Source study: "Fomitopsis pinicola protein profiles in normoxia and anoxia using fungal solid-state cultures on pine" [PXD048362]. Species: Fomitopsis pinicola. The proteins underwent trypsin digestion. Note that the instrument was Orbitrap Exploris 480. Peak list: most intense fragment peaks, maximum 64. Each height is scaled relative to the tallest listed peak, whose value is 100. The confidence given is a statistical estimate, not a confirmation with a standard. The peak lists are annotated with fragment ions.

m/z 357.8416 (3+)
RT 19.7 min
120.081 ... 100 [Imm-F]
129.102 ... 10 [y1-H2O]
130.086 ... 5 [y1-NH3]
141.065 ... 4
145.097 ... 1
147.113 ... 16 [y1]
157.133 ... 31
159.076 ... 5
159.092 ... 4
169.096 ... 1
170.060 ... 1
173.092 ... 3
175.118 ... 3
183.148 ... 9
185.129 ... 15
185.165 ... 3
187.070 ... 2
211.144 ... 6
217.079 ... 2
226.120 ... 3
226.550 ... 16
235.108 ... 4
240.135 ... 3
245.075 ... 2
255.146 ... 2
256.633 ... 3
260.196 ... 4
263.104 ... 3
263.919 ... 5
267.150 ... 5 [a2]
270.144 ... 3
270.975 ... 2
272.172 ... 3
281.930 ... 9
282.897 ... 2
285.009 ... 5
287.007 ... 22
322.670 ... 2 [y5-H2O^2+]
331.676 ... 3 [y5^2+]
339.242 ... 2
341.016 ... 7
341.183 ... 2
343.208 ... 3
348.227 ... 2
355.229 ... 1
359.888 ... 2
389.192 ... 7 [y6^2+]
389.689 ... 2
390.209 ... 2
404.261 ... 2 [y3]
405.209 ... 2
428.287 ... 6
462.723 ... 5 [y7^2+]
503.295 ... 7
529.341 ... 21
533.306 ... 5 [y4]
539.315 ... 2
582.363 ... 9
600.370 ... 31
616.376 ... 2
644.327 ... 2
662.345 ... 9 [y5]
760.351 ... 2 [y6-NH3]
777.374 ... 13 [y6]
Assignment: FFDEERTK (99%)
Modifications: none
Theoretical neutral mass: 1070.5033 Da
Precursor error: -0.3 ppm
Observed mass: 1070.503 Da
Residues the ladder does not order: R6-T7